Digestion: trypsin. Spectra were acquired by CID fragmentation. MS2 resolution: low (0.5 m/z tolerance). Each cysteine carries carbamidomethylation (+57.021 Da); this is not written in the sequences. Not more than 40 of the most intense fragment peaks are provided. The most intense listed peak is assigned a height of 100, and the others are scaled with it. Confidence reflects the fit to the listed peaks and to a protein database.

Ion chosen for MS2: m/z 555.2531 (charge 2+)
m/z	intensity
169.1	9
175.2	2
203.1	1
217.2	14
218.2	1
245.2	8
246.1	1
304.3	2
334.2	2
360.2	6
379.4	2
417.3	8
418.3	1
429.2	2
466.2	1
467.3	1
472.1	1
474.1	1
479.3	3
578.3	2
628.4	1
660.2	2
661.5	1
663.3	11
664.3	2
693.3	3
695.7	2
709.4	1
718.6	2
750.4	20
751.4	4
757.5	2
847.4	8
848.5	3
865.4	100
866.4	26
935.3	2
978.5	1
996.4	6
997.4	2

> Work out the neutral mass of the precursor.
1108.492 Da = 2 × (m/z − 1.00728).

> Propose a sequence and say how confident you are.
1) LMDSMDLER | 99%

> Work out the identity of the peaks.
175.2: y1
217.2: a2
245.2: b2
304.3: y2
360.2: b3
417.3: y3
418.3: y3 13C
578.3: b5
663.3: y5
664.3: y5 13C
693.3: b6
750.4: y6
751.4: y6 13C
847.4: y7-H2O
865.4: y7
866.4: y7 13C
996.4: y8
997.4: y8 13C

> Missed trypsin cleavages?
Missed sites: 0.

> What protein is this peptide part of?
Large ribosomal subunit assembly factor BipA (bipA, A0A150WCS3, Bdellovibrio bacteriovorus), residues 45 to 53.

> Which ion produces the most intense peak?
Ion y7 is the peak at m/z 865.4: the last 7 residues (DSMDLER), charge 1+.

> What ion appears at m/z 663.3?
m/z 663.3 is due to y5, that is, the last 5 residues (MDLER), charge 1+.